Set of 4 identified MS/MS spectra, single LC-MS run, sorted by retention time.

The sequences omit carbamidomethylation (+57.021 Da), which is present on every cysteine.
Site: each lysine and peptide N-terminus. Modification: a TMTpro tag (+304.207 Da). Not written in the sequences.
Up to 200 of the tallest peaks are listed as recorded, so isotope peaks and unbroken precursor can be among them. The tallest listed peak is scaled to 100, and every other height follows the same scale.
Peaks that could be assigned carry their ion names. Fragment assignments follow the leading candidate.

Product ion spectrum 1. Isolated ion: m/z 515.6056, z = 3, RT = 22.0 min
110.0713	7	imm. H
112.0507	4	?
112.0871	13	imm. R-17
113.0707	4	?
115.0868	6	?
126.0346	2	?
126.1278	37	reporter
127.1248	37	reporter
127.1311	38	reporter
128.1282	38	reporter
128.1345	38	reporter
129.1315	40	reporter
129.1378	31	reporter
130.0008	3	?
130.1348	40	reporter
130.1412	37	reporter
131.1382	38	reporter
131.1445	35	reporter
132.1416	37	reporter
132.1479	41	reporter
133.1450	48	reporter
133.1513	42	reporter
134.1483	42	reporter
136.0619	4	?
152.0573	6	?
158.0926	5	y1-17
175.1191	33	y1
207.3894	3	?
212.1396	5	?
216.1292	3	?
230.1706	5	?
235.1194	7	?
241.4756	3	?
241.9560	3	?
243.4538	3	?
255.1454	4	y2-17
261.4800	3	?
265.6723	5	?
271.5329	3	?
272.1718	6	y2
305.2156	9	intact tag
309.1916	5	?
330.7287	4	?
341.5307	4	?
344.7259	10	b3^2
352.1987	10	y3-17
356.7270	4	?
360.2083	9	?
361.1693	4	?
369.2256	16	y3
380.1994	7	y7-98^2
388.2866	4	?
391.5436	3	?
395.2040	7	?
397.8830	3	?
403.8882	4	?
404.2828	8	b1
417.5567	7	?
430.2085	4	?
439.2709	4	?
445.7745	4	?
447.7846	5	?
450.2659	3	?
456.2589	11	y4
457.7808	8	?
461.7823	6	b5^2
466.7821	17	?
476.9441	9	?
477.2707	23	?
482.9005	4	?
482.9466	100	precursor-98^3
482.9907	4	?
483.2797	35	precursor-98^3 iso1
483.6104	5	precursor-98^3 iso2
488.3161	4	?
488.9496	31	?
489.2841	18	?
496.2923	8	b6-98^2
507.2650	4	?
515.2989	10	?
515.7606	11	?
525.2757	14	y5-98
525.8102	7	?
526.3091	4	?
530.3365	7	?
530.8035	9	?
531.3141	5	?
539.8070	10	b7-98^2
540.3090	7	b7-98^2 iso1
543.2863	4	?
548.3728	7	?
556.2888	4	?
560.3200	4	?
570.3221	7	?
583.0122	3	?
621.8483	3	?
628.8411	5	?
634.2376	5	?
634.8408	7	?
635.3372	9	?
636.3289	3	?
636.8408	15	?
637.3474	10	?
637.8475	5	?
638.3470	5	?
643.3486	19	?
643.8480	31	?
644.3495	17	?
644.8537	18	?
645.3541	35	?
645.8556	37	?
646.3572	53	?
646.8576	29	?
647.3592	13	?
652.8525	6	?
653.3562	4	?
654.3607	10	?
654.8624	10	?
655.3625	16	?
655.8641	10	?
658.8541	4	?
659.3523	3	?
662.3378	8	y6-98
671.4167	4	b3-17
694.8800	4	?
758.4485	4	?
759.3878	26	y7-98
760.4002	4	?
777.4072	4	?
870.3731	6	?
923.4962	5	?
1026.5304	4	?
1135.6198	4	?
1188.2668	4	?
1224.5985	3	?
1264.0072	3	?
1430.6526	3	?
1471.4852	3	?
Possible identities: {"VQRPHS[Phospho]SPPR": 0.98}

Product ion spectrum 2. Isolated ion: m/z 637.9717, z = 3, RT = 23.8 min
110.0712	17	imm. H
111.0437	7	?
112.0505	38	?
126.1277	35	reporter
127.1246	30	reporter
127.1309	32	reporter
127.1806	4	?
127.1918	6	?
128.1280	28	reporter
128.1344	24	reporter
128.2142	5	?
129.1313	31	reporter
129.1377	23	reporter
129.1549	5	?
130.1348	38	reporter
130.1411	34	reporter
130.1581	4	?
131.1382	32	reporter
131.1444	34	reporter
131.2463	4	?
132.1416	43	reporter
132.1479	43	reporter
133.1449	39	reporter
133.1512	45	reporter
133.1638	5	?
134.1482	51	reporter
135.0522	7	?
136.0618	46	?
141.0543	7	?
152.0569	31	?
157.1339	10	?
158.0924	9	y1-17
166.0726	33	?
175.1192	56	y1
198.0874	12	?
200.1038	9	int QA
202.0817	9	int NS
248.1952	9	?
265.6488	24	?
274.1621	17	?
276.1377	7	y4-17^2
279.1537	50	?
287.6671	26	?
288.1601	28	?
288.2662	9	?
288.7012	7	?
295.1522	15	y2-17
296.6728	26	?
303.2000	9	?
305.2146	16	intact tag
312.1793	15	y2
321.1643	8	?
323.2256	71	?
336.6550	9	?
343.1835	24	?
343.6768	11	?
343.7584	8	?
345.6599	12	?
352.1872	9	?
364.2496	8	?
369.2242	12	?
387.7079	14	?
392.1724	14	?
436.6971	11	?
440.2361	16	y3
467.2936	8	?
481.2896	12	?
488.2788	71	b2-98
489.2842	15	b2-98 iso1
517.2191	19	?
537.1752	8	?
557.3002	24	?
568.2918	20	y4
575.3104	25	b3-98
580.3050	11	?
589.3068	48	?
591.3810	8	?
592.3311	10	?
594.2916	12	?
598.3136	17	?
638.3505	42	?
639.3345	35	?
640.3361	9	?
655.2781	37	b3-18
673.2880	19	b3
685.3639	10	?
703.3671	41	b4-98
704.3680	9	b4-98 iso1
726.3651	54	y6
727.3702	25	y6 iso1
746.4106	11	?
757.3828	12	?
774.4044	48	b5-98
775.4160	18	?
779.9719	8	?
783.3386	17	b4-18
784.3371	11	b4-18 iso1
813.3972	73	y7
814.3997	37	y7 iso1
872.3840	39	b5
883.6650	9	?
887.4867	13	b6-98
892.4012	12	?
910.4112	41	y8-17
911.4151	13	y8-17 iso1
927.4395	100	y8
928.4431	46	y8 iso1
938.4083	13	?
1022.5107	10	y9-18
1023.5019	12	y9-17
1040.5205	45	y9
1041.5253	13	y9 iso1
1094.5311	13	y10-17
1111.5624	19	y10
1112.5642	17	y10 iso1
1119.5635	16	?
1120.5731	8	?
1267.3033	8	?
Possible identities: {"S[Phospho]NSQALNSSAQQHR": 0.99}

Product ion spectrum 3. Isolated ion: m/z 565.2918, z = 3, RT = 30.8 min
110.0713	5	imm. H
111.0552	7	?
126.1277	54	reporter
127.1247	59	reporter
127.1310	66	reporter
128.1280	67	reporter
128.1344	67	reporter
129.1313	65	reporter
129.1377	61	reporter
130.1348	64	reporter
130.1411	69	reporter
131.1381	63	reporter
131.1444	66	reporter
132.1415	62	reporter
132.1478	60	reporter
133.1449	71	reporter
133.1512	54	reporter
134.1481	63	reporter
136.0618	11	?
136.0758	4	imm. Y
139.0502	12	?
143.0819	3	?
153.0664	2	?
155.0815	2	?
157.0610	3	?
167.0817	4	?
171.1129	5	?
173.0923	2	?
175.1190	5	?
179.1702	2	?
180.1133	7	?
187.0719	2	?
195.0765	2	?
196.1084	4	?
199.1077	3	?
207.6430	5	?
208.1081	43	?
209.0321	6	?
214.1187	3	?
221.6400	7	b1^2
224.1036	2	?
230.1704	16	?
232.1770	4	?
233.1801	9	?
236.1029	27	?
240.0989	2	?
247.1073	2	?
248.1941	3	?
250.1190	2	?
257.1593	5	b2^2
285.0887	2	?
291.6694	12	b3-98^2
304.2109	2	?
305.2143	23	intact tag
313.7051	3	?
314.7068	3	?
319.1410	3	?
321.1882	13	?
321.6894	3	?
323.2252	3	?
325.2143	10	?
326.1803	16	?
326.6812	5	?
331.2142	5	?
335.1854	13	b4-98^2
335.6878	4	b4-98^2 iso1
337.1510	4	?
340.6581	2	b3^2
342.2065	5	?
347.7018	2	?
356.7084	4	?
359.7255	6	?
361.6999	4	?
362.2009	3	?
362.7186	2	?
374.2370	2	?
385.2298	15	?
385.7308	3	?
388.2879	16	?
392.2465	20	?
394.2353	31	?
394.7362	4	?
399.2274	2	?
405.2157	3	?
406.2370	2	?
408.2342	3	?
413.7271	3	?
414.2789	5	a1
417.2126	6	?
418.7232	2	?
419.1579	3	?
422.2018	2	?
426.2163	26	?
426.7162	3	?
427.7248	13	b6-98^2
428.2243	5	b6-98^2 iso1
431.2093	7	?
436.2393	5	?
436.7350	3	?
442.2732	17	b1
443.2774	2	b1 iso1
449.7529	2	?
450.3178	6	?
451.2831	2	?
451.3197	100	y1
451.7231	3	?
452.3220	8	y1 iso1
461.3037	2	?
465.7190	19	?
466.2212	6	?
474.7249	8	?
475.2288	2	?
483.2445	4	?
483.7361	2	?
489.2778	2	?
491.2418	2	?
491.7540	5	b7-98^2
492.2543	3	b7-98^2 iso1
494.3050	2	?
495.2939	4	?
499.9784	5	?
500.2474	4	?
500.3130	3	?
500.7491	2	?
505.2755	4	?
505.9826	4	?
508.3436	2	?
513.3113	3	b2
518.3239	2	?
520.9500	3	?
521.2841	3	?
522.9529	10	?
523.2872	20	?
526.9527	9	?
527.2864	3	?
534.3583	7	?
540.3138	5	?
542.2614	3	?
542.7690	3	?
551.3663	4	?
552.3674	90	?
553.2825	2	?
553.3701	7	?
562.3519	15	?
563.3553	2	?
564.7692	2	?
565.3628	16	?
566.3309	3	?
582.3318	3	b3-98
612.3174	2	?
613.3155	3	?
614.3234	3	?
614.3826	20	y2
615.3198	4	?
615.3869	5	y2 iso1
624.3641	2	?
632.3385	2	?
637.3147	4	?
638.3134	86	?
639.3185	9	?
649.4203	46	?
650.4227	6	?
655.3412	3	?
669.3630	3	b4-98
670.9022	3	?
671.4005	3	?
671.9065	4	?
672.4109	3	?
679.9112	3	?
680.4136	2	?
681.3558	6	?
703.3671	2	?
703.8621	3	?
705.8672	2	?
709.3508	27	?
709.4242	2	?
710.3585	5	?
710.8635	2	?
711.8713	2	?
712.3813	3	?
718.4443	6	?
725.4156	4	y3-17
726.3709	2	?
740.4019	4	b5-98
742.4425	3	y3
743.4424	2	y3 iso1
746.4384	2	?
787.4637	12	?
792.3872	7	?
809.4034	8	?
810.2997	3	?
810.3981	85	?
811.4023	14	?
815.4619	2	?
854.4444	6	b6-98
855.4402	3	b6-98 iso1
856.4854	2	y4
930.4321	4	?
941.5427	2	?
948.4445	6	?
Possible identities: {"HAS[Phospho]SANQYK": 0.90, "HASS[Phospho]ANQYK": 0.10}

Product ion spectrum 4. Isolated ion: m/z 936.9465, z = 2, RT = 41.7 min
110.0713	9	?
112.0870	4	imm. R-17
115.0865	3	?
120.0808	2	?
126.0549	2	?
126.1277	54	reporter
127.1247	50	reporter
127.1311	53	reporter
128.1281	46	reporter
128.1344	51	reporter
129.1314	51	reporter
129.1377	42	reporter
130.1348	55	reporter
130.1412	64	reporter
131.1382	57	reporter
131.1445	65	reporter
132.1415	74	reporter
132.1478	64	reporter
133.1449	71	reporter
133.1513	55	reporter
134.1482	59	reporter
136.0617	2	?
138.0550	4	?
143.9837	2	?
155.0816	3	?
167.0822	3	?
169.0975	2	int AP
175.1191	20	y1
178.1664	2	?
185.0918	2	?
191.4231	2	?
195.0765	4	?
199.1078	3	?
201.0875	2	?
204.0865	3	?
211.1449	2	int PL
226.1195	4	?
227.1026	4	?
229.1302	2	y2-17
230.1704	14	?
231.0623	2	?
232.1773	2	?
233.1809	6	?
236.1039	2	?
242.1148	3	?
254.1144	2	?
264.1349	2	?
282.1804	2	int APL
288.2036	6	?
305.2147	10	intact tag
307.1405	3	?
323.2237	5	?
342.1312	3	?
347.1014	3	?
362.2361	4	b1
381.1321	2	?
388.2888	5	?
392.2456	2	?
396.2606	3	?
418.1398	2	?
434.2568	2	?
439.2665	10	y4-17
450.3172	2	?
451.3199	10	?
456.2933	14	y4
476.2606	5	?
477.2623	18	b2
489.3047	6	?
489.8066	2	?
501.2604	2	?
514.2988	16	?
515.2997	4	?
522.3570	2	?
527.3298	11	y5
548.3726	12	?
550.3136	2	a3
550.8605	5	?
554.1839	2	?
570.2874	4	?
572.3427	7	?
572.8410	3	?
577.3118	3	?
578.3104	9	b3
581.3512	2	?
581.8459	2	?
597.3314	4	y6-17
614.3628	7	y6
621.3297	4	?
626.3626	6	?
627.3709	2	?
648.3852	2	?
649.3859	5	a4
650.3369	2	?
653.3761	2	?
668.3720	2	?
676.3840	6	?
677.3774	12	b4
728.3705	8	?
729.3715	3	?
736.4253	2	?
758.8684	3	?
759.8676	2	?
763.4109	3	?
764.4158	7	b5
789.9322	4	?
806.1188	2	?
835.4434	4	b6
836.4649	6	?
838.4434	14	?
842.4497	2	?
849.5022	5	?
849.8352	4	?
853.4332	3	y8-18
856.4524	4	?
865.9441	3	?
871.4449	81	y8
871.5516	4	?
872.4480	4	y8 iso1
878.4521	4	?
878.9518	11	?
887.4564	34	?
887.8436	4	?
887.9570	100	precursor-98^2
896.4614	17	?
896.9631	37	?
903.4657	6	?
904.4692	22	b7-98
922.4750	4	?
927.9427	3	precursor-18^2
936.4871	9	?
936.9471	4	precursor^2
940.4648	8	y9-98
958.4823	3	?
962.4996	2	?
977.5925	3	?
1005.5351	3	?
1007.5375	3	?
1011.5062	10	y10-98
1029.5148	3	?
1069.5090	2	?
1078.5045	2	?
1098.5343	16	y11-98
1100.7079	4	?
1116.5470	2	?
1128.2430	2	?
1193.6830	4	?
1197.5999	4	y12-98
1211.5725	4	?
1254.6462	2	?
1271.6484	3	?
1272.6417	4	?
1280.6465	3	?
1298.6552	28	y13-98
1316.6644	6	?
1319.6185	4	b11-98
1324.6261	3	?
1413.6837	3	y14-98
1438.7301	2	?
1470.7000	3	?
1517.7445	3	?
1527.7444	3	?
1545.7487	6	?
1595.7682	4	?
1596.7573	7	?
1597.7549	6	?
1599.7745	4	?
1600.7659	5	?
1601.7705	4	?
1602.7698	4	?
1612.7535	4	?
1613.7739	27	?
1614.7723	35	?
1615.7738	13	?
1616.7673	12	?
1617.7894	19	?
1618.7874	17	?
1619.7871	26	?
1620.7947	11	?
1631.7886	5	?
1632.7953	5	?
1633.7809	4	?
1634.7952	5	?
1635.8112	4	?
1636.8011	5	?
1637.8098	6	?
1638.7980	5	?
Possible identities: {"GDTVSAS[Phospho]PCSAPLAR": 0.99}

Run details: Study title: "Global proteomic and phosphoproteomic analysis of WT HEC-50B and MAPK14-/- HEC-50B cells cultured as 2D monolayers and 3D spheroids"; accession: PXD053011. Sample source (organism): Homo sapiens. The sample: strain: HEC-50B; material: cells; time: 12 days culture; extract: phosphopeptides (Fe-NTA enrichment); mixed conditions: wild type and MAPK14 knockout, 2D monolayer and 3D spheroid; fraction: 1. Protease for the digest: trypsin. The fragmentation method was HCD, and the measurements were made on Orbitrap Exploris 480.